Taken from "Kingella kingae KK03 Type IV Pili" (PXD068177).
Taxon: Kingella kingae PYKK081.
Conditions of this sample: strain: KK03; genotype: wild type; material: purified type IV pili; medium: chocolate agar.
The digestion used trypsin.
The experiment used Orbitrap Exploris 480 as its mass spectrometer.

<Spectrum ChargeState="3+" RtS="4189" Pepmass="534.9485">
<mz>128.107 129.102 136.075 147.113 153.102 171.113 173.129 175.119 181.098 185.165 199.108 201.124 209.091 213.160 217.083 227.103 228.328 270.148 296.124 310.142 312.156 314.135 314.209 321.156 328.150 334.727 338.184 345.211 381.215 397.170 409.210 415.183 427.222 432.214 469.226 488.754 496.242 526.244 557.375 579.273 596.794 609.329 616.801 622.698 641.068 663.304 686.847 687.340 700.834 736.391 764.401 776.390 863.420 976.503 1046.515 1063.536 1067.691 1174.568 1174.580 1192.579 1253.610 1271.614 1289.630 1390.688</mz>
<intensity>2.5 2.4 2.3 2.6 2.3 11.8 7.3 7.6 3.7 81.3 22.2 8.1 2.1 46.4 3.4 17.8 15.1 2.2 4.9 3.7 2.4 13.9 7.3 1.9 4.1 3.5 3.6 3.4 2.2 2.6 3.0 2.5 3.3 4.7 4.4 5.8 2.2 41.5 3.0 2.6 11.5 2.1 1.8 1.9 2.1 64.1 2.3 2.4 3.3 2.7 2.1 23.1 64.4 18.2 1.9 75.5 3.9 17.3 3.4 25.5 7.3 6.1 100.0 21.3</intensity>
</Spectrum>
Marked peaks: Y immonium = 136.075, internal TP-CO = 171.113, internal VT-CO = 173.129, y1 = 175.119, internal TP-H2O = 181.098, a2 = 185.165, internal TP = 199.108, internal VT = 201.124, internal PE-H2O = 209.091, b2 = 213.160, internal ES = 217.083, internal PE = 227.103, internal PES-H2O = 296.124, internal TPE-H2O = 310.142, internal PES = 314.135, b3 = 314.209, y2-NH3 = 321.156, internal TPE = 328.150, y2 = 338.184, internal TPES = 415.183, internal VTPE = 427.222, y7^2 = 432.214, y3 = 469.226, y8^2 = 488.754, y4 = 526.244, y10^2 = 596.794, b6-H2O = 609.329, y5 = 663.304, y6 = 776.390, y7 = 863.420, y8 = 976.503, y9-NH3 = 1046.515, y9 = 1063.536, y10-H2O = 1174.568, y10 = 1192.579, y11-H2O = 1271.614, y11 = 1289.630, y12 = 1390.688
Best candidate: IVTPESLSLHGMYR (very strong)
PTMs: none
Theoretical neutral mass: 1601.8236 Da
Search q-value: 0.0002
Source protein: Outer membrane protein NMB0088 (NCTC10529_00074, A0AAX2J1U1)
Position in protein: 291-304
Precursor neutral mass: 1601.824 Da
Order not fixed by the main ion series: I1-V2